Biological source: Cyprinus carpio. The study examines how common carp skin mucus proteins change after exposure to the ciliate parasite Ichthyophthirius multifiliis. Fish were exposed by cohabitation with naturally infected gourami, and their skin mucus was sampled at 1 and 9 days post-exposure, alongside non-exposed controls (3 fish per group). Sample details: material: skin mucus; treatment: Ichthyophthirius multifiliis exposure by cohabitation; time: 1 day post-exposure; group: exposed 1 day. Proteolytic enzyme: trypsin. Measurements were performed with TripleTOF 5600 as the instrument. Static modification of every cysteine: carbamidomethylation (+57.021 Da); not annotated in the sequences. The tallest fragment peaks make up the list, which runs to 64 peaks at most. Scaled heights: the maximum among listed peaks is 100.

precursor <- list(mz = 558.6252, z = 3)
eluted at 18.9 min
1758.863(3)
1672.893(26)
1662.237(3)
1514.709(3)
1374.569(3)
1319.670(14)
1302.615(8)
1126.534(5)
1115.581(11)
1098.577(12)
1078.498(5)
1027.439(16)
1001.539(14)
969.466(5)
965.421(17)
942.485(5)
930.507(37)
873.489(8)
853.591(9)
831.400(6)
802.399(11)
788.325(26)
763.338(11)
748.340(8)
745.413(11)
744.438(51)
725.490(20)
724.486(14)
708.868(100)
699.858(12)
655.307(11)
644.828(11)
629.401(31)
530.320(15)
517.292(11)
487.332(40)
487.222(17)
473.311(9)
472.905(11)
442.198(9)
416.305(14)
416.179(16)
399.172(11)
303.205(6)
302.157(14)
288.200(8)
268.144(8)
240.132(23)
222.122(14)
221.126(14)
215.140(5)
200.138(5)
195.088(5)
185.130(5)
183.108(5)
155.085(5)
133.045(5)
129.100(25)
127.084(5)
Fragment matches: y(3) (416.305), y(4) (487.332), y(6) (629.401), y(7) (744.438), y(8) (873.489), y(9) (930.507), y(10) (1001.539), y(11) (1115.581), y(13) (1319.670), y(14)^2 (708.868), y(3)-NH3^2 (200.138), y(14)-H2O^2 (699.858), b(2)-H2O (240.132), b(6)-H2O (655.307), b(10)-H2O (1027.439), internal AL (185.130)
Plausible peptides:
1) EKPGFNAGEDAAALRK: 99%
PTMs: none; Calculated monoisotopic mass: 1672.8533 Da; Share of listed intensity explained: 47%; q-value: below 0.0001; Order not shown by the fragments: E1-K2, G4-F5, L14-K16